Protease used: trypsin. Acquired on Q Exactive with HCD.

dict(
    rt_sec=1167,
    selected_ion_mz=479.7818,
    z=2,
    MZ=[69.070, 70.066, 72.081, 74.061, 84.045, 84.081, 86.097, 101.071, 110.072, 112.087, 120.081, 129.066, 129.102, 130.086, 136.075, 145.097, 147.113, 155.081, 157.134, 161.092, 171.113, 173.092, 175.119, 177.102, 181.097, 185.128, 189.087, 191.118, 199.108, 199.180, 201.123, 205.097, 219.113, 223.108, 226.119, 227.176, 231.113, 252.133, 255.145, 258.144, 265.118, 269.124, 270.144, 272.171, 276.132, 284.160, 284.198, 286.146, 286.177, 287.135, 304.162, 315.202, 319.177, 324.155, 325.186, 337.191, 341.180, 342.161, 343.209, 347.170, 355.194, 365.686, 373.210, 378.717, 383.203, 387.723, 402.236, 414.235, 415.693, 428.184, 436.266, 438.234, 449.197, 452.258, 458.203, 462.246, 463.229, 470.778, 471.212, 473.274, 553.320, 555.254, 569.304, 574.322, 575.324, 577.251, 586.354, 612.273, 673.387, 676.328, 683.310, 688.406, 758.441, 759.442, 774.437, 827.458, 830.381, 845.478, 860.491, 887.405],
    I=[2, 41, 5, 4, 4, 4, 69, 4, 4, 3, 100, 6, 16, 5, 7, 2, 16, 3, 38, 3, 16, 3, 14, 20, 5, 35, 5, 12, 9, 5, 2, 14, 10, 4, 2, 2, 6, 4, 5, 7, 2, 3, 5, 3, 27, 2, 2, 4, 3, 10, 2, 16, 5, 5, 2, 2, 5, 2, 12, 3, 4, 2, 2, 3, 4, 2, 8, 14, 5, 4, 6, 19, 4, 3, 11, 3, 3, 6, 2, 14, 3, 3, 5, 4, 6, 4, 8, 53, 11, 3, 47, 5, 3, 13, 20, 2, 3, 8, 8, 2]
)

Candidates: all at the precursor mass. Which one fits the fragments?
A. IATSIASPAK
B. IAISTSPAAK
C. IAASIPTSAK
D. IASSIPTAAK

A

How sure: very high
Assignments: 147.113 [y(1)], 315.202 [y(3)], 402.236 [y(4)], 473.274 [y(5)], 586.354 [y(6)], 673.387 [y(7)], 774.437 [y(8)], 387.723 [y(8)++], 845.478 [y(9)], 185.128 [b(2)], 286.177 [b(3)], 373.210 [b(4)], 129.102 [y(1)-H2O], 130.086 [y(1)-NH3], 201.123 [y(2)-NH3], 378.717 [y(8)-H2O++], 827.458 [y(9)-H2O], 414.235 [y(9)-H2O++], 355.194 [b(4)-H2O], 157.134 [a(2)], 470.778 [p-H2O++], 70.066 [immonium P], 74.061 [immonium T], 84.081 [immonium K-NH3], 86.097 [immonium L/I]